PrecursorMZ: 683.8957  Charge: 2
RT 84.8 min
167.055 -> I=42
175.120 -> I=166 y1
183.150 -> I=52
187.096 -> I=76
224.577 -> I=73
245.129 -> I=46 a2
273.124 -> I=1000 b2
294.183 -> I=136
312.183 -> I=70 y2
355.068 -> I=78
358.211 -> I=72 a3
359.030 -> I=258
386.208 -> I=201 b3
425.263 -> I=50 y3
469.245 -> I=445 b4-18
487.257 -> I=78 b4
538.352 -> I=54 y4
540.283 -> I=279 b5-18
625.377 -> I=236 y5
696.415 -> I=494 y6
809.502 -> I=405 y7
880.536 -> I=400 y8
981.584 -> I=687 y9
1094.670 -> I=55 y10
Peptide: [Formyl]-FPITAIASILHR (strong, 85%)
Chemical formula: C64H103N17O16
Calculated monoisotopic mass: 1365.7769 Da

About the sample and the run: The enzyme used for digestion was trypsin. Note that fragmentation was by HCD.